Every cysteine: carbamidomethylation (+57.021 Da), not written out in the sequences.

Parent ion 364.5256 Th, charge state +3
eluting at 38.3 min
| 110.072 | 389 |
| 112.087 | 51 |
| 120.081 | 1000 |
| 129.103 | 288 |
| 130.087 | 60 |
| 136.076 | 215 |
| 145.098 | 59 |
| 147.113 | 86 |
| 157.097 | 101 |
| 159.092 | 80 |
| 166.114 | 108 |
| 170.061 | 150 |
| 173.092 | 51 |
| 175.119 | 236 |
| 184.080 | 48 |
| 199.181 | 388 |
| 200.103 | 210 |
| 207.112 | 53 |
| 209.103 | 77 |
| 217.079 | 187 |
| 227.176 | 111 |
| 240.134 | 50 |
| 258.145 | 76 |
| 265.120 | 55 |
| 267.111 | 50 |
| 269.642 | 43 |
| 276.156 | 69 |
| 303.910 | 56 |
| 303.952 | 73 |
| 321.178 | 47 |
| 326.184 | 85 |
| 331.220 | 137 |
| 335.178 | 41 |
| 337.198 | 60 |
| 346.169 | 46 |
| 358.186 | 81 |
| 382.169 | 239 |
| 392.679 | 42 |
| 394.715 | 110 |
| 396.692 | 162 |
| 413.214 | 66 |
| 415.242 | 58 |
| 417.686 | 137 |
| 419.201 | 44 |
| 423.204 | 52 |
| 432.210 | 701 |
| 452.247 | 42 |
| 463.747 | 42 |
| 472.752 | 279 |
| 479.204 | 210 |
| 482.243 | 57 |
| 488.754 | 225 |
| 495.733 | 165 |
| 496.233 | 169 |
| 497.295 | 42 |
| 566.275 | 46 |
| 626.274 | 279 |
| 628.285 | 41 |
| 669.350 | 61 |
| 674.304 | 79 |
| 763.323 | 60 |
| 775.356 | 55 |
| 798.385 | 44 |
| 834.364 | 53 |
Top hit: FDRFLHEK
Reliability: 0.99
Other candidates: none
Precursor mass error: -0.9 ppm | Source protein: Receptor expression-enhancing protein 5 (Reep5, Q60870) | Protein positions: 5-12 | Species: Mus musculus | Precursor neutral mass: 1090.555 Da
Peak assignments:
imm H: 110.07
imm R-NH3: 112.09
imm F: 120.08
y1-H2O: 129.10
y1-NH3: 130.09
y1: 147.11
y3^2: 207.11
y2-H2O: 258.15
y2: 276.16
y3: 413.21
y6^2: 415.24
b3: 419.20
y7-H2O^2: 463.75
y7^2: 472.75
b4: 566.28

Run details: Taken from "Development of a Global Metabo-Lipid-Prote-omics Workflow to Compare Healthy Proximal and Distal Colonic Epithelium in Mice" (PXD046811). The sample is from Mus musculus. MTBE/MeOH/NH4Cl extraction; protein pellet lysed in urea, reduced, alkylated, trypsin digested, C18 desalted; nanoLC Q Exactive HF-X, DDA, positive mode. Experimental condition: genotype: wild type; health: healthy. The proteins were cleaved with trypsin. MS2 spectra: HCD, acquired on Q Exactive HF-X.